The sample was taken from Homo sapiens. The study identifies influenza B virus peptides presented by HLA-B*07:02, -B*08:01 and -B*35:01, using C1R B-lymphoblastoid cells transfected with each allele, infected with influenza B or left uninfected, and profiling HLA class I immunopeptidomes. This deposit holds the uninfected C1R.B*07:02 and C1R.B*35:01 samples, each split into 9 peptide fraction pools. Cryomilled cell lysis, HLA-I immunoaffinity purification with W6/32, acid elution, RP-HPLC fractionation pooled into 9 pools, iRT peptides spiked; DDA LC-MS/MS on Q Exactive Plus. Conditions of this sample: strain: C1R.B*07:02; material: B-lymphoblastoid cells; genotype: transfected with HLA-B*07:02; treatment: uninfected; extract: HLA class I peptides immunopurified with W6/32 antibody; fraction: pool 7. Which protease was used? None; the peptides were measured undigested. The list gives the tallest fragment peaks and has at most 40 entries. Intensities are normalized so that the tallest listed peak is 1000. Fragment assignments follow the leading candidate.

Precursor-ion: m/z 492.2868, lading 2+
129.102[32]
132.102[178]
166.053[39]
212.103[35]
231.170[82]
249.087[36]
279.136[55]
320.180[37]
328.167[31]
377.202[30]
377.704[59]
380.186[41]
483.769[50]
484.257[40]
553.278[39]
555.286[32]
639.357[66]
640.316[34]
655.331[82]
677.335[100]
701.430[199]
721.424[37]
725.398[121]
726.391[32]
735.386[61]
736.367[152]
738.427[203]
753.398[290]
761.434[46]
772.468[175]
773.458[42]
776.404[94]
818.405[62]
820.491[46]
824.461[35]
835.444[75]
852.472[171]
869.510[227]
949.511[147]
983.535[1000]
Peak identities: {"132.102": "y1", "212.103": "b2", "231.170": "y2", "377.202": "b7²⁺", "483.769": "precursor-NH3²⁺", "553.278": "b5", "639.357": "PANRSL internal", "640.316": "b6", "701.430": "y6", "735.386": "b7-H2O", "736.367": "b7-NH3", "753.398": "b7", "772.468": "y7", "835.444": "b8-NH3", "852.472": "b8", "869.510": "y8"}
Candidate sequences:
1) NPANRSLVL (secure)
Molecular formula: C42H74N14O13; Precursor mass error: +3.1 ppm; Intensity explained: 43%; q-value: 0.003